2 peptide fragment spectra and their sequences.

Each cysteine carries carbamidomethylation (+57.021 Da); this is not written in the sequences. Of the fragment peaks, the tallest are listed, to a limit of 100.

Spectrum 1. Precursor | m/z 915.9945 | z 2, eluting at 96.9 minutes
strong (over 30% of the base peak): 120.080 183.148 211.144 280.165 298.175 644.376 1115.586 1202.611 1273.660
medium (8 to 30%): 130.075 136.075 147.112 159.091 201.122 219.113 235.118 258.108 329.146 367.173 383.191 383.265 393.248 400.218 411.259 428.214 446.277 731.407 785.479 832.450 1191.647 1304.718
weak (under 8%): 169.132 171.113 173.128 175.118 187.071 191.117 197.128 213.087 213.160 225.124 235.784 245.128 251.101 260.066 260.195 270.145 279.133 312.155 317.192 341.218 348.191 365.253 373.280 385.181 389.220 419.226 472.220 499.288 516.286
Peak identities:
y1 +K	147.112
y2 +L	260.195
y3 +W	446.277
y5 +PT	644.376
y6 +S	731.407
y7 +T	832.450
y9 +PW	1115.586
y10 +S	1202.611
y11 +A	1273.660
b2 +PI	211.144
b3 +S	298.175
b4 +L	411.259
b3-18	280.165
b4-18	393.248
a2	183.148
a4	383.265
int(IS-28)	173.128
int(FA-28)	191.117
int(IS)	201.122
int(FA)	219.113
int(SLF)	348.191
int(SLFA)	419.226
int(SPWT)	472.220
F immonium	120.080
W immonium	159.091
Interpretation: PISLFASPWTSPTWLK
Estimated probability: 0.99
Formula: C90H131N19O22
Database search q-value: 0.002
From protein: Lysosomal acid glucosylceramidase (Gba1, P17439)
Organism: Mus musculus

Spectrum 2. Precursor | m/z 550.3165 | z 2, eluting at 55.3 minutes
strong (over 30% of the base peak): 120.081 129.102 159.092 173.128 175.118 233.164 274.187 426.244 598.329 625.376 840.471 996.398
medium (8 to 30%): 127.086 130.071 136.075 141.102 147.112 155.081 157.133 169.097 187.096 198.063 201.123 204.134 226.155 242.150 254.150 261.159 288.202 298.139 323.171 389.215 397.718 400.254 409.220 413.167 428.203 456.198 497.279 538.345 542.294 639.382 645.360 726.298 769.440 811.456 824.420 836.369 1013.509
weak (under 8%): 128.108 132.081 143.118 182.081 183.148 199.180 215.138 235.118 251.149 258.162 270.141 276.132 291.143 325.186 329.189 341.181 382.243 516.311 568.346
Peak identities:
y1 +R	175.118
y3 +PG	329.189
y4 +P	426.244
y5 +A	497.279
y6 +T	598.329
b2 +FI	261.159
b4 +AG	389.215
y4-17	409.220
a2	233.164
int(IAG)	242.150
int(TAP)	270.141
int(APPG)	323.171
F immonium	120.081
Interpretation: FIAGITAPPGR
Estimated probability: 0.99
Formula: C51H82N14O13
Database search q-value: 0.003
From protein: Succinate--CoA ligase [ADP/GDP-forming] subunit alpha, mitochondrial (Suclg1, Q9WUM5)
Organism: Mus musculus

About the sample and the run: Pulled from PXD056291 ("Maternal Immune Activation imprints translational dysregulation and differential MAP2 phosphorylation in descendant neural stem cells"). Biological source: Mus musculus. Urea lysis, DTT/IAM, trypsin bead digestion, desalting and TiO2 phosphopeptide enrichment on AssayMAP Bravo; nanoLC (90 min gradient) on Q Exactive Plus, data-dependent HCD. For digestion, trypsin was used.